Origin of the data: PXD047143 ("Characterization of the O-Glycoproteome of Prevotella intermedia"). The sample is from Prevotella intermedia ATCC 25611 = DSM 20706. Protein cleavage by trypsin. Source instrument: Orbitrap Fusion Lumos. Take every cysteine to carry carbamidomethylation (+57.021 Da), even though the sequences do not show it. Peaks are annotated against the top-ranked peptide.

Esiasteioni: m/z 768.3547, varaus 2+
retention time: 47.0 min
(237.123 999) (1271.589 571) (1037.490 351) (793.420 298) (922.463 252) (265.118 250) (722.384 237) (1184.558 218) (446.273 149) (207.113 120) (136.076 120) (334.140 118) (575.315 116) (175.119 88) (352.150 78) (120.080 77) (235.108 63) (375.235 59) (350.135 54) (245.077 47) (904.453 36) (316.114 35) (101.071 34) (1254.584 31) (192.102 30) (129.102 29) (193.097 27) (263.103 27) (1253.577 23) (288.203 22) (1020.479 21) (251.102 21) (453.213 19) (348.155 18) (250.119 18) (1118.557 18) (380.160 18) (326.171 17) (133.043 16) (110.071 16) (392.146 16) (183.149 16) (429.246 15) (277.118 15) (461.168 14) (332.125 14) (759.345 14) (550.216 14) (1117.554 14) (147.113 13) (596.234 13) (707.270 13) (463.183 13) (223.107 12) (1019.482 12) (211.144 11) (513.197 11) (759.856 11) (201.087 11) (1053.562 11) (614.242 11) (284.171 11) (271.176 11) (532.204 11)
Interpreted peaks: {"y1": 175.119, "y2": 288.203, "y3": 375.235, "y4": 446.273, "y5": 575.315, "y6": 722.384, "y7": 793.420, "y8": 922.463, "y9": 1037.490, "y10": 1184.558, "y11": 1271.589, "b2": 265.118, "b3": 352.150, "b5": 614.242, "y2-NH3": 271.176, "y4-NH3": 429.246, "y8-H2O": 904.453, "y9-H2O": 1019.482, "y11-H2O": 1253.577, "b3-H2O": 334.140, "b5-H2O": 596.234, "a2": 237.123, "prec-H2O(2+)": 759.345, "int. EA": 201.087, "int. SF-CO": 207.113, "int. YS-CO": 223.107, "int. SF": 235.108, "int. DE": 245.077, "int. YS": 251.102, "int. FD": 263.103, "int. FE": 277.118, "int. DEA": 316.114, "int. SFD-H2O": 332.125, "int. EAF": 348.155, "int. SFD": 350.135, "int. FDE": 392.146, "int. FDEA": 463.183, "int. YSFD": 513.197, "imm(F)": 120.080, "imm(Y)": 136.076, "y11-H2O 13C": 1254.584}
Likeliest peptide: TYSFDEAFEASLR
P(correct): 99%
Runners-up: none found
Mods: none
Elemental formula: C69H98N16O24
Explained intensity: 92%
Bond coverage: 11 of 12
Neutral mass: 1534.695 Da
Stretches of unproven order: T1-Y2